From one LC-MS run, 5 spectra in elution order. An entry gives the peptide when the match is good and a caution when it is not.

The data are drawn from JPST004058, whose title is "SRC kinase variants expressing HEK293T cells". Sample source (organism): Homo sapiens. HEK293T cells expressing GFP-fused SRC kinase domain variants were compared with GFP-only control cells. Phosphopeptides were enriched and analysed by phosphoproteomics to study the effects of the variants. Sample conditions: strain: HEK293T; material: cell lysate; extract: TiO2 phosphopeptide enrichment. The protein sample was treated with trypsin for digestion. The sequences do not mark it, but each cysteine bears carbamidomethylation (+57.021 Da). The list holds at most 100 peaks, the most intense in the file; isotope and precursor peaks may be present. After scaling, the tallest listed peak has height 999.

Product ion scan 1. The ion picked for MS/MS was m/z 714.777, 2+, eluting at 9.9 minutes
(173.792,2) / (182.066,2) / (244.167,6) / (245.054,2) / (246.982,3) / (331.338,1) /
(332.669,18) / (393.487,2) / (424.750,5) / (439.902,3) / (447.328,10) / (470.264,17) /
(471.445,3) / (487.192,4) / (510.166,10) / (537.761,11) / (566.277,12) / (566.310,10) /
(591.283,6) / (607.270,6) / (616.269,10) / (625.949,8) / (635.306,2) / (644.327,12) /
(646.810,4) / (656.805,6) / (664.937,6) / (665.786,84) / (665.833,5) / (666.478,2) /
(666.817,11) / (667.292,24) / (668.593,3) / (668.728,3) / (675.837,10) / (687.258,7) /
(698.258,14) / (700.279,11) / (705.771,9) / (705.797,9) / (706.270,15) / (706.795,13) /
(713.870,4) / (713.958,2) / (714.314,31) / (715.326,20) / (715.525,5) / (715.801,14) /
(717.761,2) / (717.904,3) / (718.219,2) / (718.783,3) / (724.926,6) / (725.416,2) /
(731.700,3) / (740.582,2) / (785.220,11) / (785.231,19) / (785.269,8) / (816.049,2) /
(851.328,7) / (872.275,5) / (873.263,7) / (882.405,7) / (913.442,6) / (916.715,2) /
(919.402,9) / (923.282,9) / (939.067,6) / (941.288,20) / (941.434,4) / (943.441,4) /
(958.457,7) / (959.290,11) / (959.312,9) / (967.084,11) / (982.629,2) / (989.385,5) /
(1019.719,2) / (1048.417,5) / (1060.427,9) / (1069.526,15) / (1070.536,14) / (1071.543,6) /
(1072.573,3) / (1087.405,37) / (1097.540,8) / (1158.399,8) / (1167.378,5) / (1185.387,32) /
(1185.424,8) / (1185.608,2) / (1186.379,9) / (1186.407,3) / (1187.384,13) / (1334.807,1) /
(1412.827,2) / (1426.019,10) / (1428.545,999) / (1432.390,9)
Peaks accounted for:
m/z 244.167: y2
m/z 470.264: y4
m/z 644.327: y6
m/z 1048.417: y9
m/z 510.166: b4
m/z 785.231: b6
m/z 872.275: b7
m/z 959.290: b8
m/z 1185.387: b10
m/z 687.258: b6-98
m/z 941.288: b8-18
m/z 1087.405: b10-98
m/z 1167.378: b10-18
m/z 665.786: p-98^2
m/z 705.771: p-18^2
m/z 706.270: p-17^2
m/z 1428.545: p
Putative peptide: GRS(+79.97)ECDSSPEPK
Estimated confidence: 0.90
Calculated monoisotopic mass: 1427.5388 Da
Observed mass: 1427.539 Da

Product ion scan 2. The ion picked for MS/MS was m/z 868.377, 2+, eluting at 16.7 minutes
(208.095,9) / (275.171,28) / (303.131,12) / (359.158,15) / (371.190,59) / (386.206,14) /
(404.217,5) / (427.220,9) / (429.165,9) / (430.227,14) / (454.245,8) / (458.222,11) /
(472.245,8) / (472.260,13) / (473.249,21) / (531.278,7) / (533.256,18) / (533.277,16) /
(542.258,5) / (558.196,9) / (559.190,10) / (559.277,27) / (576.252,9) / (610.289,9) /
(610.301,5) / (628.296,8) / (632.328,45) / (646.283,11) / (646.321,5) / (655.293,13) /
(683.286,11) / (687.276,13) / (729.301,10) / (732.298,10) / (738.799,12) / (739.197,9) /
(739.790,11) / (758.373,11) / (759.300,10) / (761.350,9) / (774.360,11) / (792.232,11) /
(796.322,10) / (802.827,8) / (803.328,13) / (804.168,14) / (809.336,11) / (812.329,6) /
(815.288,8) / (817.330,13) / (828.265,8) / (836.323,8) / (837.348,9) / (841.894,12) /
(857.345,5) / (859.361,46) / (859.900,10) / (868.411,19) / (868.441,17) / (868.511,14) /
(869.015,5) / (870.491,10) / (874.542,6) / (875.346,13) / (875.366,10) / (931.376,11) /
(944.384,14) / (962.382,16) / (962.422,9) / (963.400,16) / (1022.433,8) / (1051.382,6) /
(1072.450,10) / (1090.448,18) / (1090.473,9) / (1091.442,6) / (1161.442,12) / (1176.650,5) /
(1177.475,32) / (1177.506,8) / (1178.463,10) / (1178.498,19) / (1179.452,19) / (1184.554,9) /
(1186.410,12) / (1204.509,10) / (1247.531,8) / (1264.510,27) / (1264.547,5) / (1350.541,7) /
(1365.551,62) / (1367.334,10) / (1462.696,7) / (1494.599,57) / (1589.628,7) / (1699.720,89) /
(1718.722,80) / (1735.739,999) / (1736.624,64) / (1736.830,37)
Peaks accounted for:
m/z 275.171: y2
m/z 404.217: y3
m/z 533.256: y4
m/z 632.328: y5
m/z 875.346: y6
m/z 962.382: y7
m/z 1090.448: y8
m/z 1177.475: y9
m/z 1264.510: y10
m/z 1365.551: y11
m/z 683.286: y11^2
m/z 1494.599: y12
m/z 371.190: b3
m/z 472.245: b4
m/z 559.277: b5
m/z 774.360: b7
m/z 1589.628: b13
m/z 386.206: y3-18
m/z 857.345: y6-18
m/z 944.384: y7-18
m/z 1072.450: y8-18
m/z 738.799: y12-18^2
m/z 802.827: y13-18^2
m/z 803.328: y13-17^2
m/z 628.296: b6-18
m/z 531.278: a5
m/z 859.361: p-18^2
m/z 1735.739: p
m/z 303.131: int(SSQ)
m/z 359.158: int(QET)
m/z 558.196: int(QSY(+79.97)V)
Putative peptide: LQETSSQSY(+79.97)VEEQK
Estimated confidence: 0.98
Calculated monoisotopic mass: 1734.7349 Da
Observed mass: 1734.739 Da

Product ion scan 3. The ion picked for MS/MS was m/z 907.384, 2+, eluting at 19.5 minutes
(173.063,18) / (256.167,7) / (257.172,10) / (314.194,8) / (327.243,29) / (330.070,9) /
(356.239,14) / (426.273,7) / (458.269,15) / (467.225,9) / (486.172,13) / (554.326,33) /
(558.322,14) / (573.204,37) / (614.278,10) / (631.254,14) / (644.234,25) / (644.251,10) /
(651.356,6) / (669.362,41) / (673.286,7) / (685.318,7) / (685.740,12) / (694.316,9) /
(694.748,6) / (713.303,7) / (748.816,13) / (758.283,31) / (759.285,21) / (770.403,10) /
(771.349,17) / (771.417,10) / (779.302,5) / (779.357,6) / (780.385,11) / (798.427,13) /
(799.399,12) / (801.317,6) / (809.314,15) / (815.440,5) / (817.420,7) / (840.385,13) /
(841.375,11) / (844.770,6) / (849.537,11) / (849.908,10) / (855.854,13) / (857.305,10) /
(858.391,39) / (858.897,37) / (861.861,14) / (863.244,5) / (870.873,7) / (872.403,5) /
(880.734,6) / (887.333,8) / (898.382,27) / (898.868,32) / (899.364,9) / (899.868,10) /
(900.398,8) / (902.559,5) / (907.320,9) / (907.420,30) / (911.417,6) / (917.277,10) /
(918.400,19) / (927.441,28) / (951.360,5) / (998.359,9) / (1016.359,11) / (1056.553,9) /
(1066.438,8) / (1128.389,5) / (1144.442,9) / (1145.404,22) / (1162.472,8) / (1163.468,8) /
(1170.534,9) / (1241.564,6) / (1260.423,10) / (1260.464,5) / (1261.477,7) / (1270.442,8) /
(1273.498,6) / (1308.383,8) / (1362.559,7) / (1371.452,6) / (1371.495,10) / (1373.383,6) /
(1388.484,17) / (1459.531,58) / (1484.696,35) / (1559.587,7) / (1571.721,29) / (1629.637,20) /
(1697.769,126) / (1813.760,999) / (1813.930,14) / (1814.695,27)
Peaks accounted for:
m/z 330.070: y3
m/z 486.172: y4
m/z 573.204: y5
m/z 644.234: y6
m/z 758.283: y7
m/z 887.333: y8
m/z 1016.359: y9
m/z 1145.404: y10
m/z 1260.423: y11
m/z 1388.484: y12
m/z 694.748: y12^2
m/z 1459.531: y13
m/z 1629.637: y15
m/z 256.167: b3
m/z 426.273: b5
m/z 554.326: b6
m/z 669.362: b7
m/z 927.441: b9
m/z 1170.534: b11
m/z 1241.564: b12
m/z 1484.696: b14
m/z 1571.721: b15
m/z 918.400: y9-98
m/z 998.359: y9-18
m/z 1128.389: y10-17
m/z 1162.472: y11-98
m/z 1371.452: y12-17
m/z 685.740: y12-18^2
m/z 651.356: b7-18
m/z 780.385: b8-18
m/z 858.391: p-98^2
m/z 898.382: p-18^2
m/z 898.868: p-17^2
m/z 1813.760: p
m/z 759.285: y7 isotope
m/z 858.897: p-98^2 isotope
m/z 899.364: p-17^2 isotope
m/z 899.868: p-17^2 2nd isotope
m/z 1163.468: y11-98 isotope
Putative peptide: LAAVAQDEEENASRSS(+79.97)G
Estimated confidence: 0.75
Alternatives: LAAVAQDEEENASRS(+79.97)SG (prob. 0.25)
Observed mass: 1812.753 Da

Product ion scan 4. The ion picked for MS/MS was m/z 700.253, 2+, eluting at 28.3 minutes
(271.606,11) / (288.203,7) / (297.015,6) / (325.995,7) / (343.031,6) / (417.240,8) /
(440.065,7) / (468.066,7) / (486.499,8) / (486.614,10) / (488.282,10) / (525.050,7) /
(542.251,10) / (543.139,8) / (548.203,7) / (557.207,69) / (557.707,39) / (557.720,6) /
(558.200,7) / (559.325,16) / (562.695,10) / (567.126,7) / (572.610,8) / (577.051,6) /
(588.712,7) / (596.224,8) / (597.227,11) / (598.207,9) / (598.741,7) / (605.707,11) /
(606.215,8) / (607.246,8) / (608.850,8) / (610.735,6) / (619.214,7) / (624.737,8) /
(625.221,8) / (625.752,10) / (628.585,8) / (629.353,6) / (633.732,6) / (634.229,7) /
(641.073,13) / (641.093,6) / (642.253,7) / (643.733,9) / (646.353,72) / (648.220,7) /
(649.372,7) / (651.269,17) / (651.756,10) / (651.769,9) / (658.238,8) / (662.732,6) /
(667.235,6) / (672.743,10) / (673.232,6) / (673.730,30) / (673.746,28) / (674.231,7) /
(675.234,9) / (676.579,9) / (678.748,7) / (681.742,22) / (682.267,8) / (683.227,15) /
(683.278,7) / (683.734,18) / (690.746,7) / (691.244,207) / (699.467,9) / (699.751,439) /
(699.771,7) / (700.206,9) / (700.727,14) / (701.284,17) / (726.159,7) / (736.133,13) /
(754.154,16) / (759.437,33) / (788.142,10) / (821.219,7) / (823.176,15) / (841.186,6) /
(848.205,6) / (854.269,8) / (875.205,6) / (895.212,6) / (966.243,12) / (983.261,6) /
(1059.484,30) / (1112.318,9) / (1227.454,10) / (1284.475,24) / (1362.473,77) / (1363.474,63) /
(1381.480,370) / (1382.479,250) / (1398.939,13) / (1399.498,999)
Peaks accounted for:
m/z 288.203: y2
m/z 559.325: y5
m/z 841.186: b5
m/z 1112.318: b8
m/z 548.203: y8-17^2
m/z 823.176: b5-18
m/z 651.269: p-98^2
m/z 691.244: p-18^2
m/z 1399.498: p
m/z 651.769: p-98^2 isotope
Putative peptide: (+42.01)-MNY(+79.97)T(+79.97)ESSPLR
Estimated confidence: 0.40
Alternatives: (+42.01)-MNYTES(+79.97)S(+79.97)PLR (prob. 0.05)
Observed mass: 1398.491 Da

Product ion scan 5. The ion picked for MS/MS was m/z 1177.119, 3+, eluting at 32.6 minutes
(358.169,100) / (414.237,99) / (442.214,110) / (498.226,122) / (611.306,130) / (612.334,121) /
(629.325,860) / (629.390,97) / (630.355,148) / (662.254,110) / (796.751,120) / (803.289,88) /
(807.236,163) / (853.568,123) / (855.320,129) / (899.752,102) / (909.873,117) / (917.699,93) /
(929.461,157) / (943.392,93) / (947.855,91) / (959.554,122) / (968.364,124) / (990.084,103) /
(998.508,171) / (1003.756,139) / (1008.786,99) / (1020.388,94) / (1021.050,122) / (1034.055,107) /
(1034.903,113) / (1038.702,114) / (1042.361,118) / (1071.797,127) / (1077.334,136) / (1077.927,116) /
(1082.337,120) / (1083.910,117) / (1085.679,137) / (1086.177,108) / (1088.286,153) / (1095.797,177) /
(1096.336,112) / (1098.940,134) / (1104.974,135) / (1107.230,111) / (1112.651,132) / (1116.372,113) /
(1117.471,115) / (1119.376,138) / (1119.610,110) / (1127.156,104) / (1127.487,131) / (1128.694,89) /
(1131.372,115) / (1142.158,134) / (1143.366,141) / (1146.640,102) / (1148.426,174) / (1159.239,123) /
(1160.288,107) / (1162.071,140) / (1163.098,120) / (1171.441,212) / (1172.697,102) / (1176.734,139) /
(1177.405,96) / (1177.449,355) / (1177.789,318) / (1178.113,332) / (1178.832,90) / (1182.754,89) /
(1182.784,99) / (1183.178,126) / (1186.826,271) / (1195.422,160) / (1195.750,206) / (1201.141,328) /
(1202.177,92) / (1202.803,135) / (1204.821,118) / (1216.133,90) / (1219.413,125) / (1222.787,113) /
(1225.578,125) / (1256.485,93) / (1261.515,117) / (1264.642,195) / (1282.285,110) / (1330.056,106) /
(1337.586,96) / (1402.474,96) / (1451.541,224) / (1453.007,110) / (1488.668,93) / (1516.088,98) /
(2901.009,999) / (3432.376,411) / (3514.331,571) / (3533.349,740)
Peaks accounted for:
m/z 1148.426: y9
m/z 1261.515: y10
m/z 803.289: y13^2
m/z 1402.474: y23^2
m/z 2901.009: y24
m/z 358.169: b5
m/z 629.325: b8
m/z 1131.372: y9-17
m/z 498.226: b7-18
m/z 611.306: b8-18
m/z 1117.471: b12-18
m/z 1171.441: p-17^3
Putative peptide: GASAATGIPLES(+79.97)DEDSNDNDNDIENENCMHTN
Estimated confidence: 0.35
Alternatives: GASAATGIPLESDEDS(+79.97)NDNDNDIENENCMHTN (prob. 0.20)
Observed mass: 3528.335 Da